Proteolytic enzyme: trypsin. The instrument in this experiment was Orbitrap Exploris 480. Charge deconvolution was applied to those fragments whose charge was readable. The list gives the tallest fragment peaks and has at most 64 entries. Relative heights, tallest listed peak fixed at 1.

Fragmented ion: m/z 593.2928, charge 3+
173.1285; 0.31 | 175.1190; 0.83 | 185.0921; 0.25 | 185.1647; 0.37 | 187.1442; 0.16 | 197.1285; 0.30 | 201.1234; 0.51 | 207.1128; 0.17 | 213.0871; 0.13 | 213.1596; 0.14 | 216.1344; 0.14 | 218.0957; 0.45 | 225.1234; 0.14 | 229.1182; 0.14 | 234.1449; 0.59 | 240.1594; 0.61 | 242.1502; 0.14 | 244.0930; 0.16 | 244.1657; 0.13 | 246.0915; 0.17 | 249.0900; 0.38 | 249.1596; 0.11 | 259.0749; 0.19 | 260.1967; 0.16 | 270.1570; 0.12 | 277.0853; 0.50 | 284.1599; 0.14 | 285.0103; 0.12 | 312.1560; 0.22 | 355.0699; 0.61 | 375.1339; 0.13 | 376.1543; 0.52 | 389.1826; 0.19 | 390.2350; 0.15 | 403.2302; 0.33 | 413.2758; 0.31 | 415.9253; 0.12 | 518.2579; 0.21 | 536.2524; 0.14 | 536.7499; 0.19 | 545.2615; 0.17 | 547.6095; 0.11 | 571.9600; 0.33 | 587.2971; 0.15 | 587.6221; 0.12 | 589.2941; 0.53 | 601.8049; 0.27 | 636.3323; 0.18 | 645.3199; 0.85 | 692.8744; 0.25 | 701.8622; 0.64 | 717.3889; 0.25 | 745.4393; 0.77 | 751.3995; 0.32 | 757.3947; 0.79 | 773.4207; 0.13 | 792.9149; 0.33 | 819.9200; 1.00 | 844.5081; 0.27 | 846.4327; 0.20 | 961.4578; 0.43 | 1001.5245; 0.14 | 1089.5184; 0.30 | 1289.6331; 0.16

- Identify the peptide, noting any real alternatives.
  M[+15.9949]EVISLQN[+0.9840]EKADLDR (high, 98%)

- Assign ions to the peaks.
  175.1190 (y1), 213.0871 (b2-CH4SO), 249.0900 (a2), 259.0749 (b2-H2O), 277.0853 (b2), 312.1560 (b3-CH4SO), 376.1543 (b3), 403.2302 (y3), 413.2758 (internal-VISL), 518.2579 (y4), 536.2524 (y9-H2O(2+)), 536.7499 (y9-NH3(2+)), 545.2615 (y9(2+)), 571.9600 (p-CH4SO(3+)), 587.6221 (p-NH3(3+)), 589.2941 (y5), 601.8049 (y10(2+)), 645.3199 (y11(2+)), 701.8622 (y12(2+)), 717.3889 (y6), 751.3995 (y13(2+)), 846.4327 (y7), 961.4578 (y8), 1089.5184 (y9), 1289.6331 (y11)

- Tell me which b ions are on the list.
  b2 and b3.

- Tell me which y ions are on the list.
  y1, y3, y4, y5, y6, y7, y8, y9, y10, y11, y12 and y13.

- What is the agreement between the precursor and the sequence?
  The mass error is +0.1 ppm, as the calculated m/z is 593.2927.

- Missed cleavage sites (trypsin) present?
  The number of missed sites is 1: after K10.